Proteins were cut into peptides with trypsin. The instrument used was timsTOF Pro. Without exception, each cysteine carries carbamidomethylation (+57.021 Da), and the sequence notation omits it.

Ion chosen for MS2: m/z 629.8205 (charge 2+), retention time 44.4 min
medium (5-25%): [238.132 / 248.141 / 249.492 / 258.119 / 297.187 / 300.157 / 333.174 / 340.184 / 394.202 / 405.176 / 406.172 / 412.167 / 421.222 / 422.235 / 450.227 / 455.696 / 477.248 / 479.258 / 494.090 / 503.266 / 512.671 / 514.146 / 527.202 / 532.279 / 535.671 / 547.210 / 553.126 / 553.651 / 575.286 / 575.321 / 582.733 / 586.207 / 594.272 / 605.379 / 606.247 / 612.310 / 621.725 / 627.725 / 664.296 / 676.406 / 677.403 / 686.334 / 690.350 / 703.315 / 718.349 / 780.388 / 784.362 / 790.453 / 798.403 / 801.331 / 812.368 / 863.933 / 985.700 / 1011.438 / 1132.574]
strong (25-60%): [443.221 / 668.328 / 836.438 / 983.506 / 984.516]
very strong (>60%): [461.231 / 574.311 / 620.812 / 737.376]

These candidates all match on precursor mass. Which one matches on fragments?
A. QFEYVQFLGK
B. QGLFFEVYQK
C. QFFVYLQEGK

Choose C, QFFVYLQEGK. The b and y ions that match come to 2 for A, 0 for B and 7 for C.

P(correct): 99%
Peak assignments: 737.376 y6, 620.812 prec-H2O(2+), 574.311 y5, 461.231 y4, 984.516 y8 M+1, 983.506 y8, 836.438 y7, 443.221 y4-H2O, 333.174 y3, 248.141 a2, 780.388 b6-H2O, 406.172 b3-NH3, 258.119 b2-H2O, 798.403 b6